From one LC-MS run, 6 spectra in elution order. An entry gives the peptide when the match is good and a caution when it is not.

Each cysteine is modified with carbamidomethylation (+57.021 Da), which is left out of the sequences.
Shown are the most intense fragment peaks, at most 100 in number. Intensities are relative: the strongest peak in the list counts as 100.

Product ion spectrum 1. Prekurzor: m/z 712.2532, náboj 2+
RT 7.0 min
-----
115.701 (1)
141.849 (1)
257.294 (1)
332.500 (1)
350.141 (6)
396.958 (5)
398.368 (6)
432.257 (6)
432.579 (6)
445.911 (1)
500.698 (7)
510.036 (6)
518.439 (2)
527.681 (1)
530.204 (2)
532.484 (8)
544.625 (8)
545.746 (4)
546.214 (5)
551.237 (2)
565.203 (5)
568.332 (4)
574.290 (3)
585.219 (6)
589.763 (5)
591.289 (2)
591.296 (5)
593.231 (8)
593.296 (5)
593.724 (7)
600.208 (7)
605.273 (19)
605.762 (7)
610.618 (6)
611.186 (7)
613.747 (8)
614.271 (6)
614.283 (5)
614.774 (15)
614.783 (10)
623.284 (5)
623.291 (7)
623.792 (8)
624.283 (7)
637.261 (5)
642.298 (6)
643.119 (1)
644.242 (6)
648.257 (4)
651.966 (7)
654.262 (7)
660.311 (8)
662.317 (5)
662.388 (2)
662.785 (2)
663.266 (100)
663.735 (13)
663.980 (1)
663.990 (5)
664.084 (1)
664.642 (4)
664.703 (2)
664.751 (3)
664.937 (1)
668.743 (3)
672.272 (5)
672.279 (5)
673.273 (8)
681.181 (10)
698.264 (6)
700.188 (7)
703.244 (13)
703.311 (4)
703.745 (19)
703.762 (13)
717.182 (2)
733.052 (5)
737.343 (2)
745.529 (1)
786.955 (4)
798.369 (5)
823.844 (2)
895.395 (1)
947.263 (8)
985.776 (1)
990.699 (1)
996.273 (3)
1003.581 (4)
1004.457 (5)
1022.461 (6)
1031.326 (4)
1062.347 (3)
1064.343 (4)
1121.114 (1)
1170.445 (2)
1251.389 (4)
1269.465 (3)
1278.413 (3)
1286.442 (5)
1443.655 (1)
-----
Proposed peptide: HSHS[Phospho]HS[Phospho]PMSTR
Conf.: 0.90
Modifications: phosphorylation on S4 and phosphorylation on S6
Source protein: Transformer-2 protein homolog beta (TRA2B, P62995)
Protein positions: 94-104
What each peak is: y5 at 591.289, y8 at 1062.347, y9²⁺ at 600.208, y10 at 1286.442, y6-H3PO4 at 660.311, precursor-H3PO4²⁺ at 663.266, precursor-H2O²⁺ at 703.244, precursor-NH3²⁺ at 703.745

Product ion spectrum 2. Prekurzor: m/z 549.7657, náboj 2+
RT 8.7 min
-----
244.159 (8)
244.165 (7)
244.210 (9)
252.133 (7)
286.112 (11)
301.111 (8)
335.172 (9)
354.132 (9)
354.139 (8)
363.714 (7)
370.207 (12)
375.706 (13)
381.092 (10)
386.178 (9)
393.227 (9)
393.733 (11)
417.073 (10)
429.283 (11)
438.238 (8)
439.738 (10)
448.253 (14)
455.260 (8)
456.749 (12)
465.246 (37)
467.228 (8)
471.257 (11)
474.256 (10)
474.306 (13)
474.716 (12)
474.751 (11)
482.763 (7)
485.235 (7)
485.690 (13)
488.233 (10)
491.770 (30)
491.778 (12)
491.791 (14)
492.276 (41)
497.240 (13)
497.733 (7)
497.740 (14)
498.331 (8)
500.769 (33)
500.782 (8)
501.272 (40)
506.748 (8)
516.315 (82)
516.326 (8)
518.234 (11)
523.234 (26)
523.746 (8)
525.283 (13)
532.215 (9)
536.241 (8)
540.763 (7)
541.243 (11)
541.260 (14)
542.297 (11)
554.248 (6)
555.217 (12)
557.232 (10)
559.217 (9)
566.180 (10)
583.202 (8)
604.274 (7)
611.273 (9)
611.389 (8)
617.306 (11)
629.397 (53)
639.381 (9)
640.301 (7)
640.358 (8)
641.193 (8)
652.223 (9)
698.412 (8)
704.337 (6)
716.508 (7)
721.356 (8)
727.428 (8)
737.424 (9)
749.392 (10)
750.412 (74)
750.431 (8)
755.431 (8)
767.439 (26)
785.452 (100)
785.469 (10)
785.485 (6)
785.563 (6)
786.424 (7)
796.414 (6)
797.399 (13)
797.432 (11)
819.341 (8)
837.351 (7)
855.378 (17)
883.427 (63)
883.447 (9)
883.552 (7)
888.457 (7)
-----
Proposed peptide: SQSS[Phospho]LSGKPK
Conf.: 0.65
Also possible: SQS[Phospho]SLSGKPK [0.35]
Source protein: Bridge-like lipid transfer protein family member 3B (BLTP3B, A0JNW5)
Protein positions: 1078-1087
What each peak is under the best match: y2 at 244.165, y4 at 429.283, y5 at 516.315, y6 at 629.397, y8 at 883.427, y6-H2O at 611.389, y7-H3PO4 at 698.412, y8-H3PO4 at 785.452, y8-H3PO4²⁺ at 393.227, y9-H2O²⁺ at 497.240, y9-NH3²⁺ at 497.733, b5-H3PO4 at 485.235, b5-NH3 at 566.180, b8-H2O at 837.351, precursor-H3PO4²⁺ at 500.769, precursor-H2O²⁺ at 540.763, precursor-NH3²⁺ at 541.243, int(SGKP) at 370.207, y9-H2O²⁺ 13C at 497.740, precursor-H3PO4²⁺ 13C at 501.272

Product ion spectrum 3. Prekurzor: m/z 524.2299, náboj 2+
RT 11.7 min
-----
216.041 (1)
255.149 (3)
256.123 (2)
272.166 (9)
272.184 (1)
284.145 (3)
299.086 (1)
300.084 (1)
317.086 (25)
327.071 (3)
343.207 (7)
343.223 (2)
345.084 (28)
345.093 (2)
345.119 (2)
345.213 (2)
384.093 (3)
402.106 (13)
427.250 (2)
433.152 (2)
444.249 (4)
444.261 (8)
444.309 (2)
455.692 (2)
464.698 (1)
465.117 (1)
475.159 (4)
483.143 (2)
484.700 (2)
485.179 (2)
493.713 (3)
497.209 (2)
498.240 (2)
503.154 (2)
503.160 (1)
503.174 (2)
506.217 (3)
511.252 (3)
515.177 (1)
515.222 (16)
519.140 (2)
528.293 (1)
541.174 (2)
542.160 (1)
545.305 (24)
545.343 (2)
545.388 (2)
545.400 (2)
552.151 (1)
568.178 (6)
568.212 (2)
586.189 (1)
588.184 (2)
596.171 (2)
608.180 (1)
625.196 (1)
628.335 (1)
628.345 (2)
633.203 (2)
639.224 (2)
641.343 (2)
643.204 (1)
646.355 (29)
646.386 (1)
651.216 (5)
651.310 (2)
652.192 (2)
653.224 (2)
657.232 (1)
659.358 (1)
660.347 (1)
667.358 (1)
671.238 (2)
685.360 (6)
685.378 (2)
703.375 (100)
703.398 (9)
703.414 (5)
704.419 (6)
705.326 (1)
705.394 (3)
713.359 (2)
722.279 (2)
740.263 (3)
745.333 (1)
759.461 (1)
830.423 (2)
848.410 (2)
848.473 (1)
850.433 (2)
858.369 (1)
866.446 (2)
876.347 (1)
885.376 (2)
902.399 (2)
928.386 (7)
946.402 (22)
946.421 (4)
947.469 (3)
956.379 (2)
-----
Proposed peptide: TY[Phospho]GTTTAPR
Conf.: 0.99
Modifications: phosphorylation on Y2
Source protein: 182 kDa tankyrase-1-binding protein (TNKS1BP1, Q9C0C2)
Protein positions: 201-209
What each peak is: y2 at 272.166, y3 at 343.207, y4 at 444.261, y5 at 545.305, y6 at 646.355, y7 at 703.375, y8 at 946.402, b2 at 345.084, b3 at 402.106, b4 at 503.154, y2-NH3 at 255.149, y6-H2O at 628.345, y7-H2O at 685.360, y8-H2O at 928.386, y8-H2O²⁺ at 464.698, b2-H2O at 327.071, b3-H2O at 384.093, b5-H2O at 586.189, a2 at 317.086, a4 at 475.159, precursor-H2O²⁺ at 515.222, imm. Y(ph) at 216.041

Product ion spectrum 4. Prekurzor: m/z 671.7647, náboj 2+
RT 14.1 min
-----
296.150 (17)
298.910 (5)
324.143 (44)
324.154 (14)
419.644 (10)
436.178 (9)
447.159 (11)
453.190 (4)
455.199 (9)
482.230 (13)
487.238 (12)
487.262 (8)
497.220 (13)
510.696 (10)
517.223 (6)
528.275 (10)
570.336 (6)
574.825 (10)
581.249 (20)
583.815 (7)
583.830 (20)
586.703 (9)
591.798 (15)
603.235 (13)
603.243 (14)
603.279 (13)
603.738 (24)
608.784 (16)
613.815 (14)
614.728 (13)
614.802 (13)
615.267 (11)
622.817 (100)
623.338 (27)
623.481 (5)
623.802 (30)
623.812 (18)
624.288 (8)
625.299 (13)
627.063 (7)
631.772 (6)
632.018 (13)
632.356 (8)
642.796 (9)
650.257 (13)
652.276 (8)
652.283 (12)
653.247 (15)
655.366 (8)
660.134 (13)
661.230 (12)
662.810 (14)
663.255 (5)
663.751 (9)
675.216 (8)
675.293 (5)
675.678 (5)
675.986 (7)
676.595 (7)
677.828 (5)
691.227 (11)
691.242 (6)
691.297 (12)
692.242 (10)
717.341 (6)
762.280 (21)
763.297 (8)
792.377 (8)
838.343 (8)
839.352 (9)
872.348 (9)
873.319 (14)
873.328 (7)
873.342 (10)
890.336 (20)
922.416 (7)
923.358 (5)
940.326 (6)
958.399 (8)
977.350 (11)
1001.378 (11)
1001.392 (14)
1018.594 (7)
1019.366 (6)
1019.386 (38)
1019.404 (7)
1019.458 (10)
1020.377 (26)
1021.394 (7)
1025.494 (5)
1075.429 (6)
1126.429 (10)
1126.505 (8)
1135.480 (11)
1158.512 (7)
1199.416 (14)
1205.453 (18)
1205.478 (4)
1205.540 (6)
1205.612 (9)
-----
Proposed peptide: HWEQAGEY[Phospho]SR
Conf.: 0.99
Modifications: phosphorylation on Y8
Source protein: Intraflagellar transport protein 172 homolog (IFT172, Q9UG01)
Protein positions: 1285-1294
What each peak is: y5 at 691.242, y6 at 762.280, y7 at 890.336, y8 at 1019.386, y9 at 1205.453, y9²⁺ at 603.235, b2 at 324.143, b3 at 453.190, b4 at 581.249, b5 at 652.283, b7 at 838.343, y7-NH3 at 873.319, y8-H2O at 1001.378, b6-H2O at 691.297, a2 at 296.150, a5 at 624.288, precursor-NH3²⁺ at 663.255

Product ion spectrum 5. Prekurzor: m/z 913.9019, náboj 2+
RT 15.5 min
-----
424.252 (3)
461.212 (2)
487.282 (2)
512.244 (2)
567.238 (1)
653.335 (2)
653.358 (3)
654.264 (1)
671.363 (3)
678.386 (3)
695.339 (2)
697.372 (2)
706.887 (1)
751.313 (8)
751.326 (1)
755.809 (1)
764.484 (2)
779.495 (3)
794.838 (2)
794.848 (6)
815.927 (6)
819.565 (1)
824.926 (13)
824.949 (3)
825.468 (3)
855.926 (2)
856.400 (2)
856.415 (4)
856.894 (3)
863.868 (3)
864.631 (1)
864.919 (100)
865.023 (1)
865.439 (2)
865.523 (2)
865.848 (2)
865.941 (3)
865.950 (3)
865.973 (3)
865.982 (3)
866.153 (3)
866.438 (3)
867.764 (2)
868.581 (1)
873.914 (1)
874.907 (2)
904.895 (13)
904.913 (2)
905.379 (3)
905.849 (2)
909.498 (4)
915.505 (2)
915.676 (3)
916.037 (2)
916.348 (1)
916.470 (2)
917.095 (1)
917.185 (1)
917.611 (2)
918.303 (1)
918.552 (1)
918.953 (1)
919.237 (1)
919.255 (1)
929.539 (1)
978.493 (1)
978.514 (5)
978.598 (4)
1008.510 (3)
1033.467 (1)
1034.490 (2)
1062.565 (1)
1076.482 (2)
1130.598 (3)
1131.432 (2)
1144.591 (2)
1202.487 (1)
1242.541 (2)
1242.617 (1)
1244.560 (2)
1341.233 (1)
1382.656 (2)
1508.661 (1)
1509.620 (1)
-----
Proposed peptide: THTTALAGRS[Phospho]PS[Phospho]PASGR
Conf.: 0.55
Also possible: THTTALAGRS[Phospho]PSPAS[Phospho]GR [0.40]
Source protein: Serine/arginine repetitive matrix protein 2 (SRRM2, Q9UQ35)
Protein positions: 286-302
What each peak is under the best match: y6 at 654.264, y7 at 751.313, y8 at 918.303, y10 at 1131.432, y11 at 1202.487, y15²⁺ at 794.848, b5 at 512.244, b9 at 909.498, b10 at 1076.482, y7-H3PO4 at 653.335, y10-H3PO4 at 1033.467, y14-H3PO4²⁺ at 695.339, b10-H3PO4 at 978.514, b12-H3PO4 at 1242.541, precursor-H3PO4²⁺ at 864.919, precursor-H2O²⁺ at 904.895, precursor-NH3²⁺ at 905.379

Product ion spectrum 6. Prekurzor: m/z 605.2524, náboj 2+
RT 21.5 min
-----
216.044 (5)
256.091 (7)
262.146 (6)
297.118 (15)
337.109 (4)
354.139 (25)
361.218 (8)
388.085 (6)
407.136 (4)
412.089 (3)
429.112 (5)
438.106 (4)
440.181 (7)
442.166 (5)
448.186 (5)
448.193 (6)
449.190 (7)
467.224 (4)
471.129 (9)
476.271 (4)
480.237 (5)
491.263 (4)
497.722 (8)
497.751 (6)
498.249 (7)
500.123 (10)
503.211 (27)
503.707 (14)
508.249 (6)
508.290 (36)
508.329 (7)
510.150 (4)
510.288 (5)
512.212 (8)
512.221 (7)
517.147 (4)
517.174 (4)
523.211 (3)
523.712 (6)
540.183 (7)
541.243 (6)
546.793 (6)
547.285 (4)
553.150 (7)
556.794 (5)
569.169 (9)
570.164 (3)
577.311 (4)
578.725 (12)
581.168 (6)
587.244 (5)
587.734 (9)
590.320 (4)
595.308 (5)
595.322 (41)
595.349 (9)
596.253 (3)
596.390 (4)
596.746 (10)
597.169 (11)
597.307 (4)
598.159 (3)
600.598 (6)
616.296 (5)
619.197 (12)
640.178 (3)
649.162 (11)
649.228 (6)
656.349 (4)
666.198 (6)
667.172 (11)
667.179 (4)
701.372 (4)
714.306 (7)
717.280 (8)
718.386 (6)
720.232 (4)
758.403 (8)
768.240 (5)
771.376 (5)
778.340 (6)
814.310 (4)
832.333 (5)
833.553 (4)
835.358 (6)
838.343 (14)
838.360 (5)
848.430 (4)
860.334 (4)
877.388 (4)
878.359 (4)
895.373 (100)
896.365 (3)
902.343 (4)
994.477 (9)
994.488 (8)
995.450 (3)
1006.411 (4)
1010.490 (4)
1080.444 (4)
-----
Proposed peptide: EGQGY[Phospho]SFVSR
Conf.: 0.99
Modifications: phosphorylation on Y5
Source protein: MAGUK p55 subfamily member 2 (MPP2, Q14168)
Protein positions: 419-428
What each peak is: y2 at 262.146, y3 at 361.218, y4 at 508.290, y5 at 595.322, y6 at 838.343, y7 at 895.373, y7²⁺ at 448.186, y8²⁺ at 512.221, y9 at 1080.444, y4-NH3 at 491.263, y5-H2O at 577.311, y7-NH3 at 878.359, y8-NH3 at 1006.411, y8-H2O²⁺ at 503.211, y8-NH3²⁺ at 503.707, b3-H2O at 297.118, b4-H2O at 354.139, b5-H2O at 597.169, b5-NH3 at 598.159, precursor-H2O²⁺ at 596.253, precursor-NH3²⁺ at 596.746

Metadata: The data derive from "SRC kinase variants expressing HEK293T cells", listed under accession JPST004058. The sample originates from Homo sapiens. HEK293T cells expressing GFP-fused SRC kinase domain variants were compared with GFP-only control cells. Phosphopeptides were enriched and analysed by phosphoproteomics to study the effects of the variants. The sample: strain: HEK293T; material: cell lysate; extract: TiO2 phosphopeptide enrichment. The sample was digested using trypsin.